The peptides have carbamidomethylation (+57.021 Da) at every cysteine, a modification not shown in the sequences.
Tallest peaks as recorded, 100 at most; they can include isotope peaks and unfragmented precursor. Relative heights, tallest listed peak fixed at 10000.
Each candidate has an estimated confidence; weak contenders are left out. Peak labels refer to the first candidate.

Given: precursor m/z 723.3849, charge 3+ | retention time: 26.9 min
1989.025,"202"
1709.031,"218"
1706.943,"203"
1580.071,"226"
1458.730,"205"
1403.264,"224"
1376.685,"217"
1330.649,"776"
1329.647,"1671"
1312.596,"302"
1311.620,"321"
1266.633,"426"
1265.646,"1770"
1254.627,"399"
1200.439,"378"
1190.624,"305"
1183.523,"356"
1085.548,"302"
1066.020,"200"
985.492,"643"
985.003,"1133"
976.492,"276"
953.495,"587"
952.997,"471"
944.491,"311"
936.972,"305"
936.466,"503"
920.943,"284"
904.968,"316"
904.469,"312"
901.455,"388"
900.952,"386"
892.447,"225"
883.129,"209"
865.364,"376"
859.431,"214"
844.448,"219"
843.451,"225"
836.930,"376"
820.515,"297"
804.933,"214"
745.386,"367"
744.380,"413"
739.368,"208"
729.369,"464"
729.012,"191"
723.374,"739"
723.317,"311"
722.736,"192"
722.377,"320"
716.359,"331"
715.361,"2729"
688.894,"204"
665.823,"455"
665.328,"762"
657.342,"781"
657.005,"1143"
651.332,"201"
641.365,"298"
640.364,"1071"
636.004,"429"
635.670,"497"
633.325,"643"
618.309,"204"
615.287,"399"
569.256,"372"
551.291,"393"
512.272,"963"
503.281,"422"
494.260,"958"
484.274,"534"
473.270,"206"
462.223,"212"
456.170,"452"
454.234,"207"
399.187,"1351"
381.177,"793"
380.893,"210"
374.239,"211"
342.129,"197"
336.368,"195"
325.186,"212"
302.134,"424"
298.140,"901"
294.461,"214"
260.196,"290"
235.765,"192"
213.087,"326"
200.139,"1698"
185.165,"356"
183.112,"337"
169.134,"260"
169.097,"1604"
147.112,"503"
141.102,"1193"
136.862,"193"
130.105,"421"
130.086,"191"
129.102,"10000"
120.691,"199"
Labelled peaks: 129.102 -> y1-H2O, 130.086 -> y1-NH3, 130.105 -> y1-H2O iso1, 147.112 -> y1, 183.112 -> b2-NH3, 200.139 -> b2, 260.196 -> y2, 298.140 -> int. PAE, 302.134 -> int. AET, 342.129 -> int. PDE, 374.239 -> y3, 399.187 -> int. PAET, 456.170 -> int. PDEN, 503.281 -> y4, 512.272 -> int. PAETL, 569.256 -> int. PDENL, 615.287 -> int. PM[+15.9949]GNAK, 618.309 -> y5, 633.325 -> y12-CH4SO++, 640.364 -> int. PAETLK, 641.365 -> int. PAETLK iso1, 657.005 -> y18+++, 657.342 -> y18+++ iso1, 665.328 -> y12++, 715.361 -> y6, 716.359 -> y6 iso1, 729.369 -> y13++, 843.451 -> y7, 844.448 -> y7 iso1, 892.447 -> y16-NH3++, 900.952 -> y16++, 901.455 -> y16++ iso1, 936.466 -> y17++, 936.972 -> y17++ iso1, 976.492 -> y18-NH3++, 985.003 -> y18++, 1085.548 -> y10, 1265.646 -> y12-CH4SO, 1311.620 -> y12-H2O, 1329.647 -> y12, 1330.649 -> y12 iso1
Best hit: AKPAETLKPM[+15.9949]GNAKPDENLK (almost certain)
Chemical formula: C93H158N26O31S | Calculated monoisotopic mass: 2167.1307 Da | Species: Homo sapiens | Measured neutral mass: 2167.133 Da

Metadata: Species sampled: Homo sapiens. MS2 fragmentation method: HCD.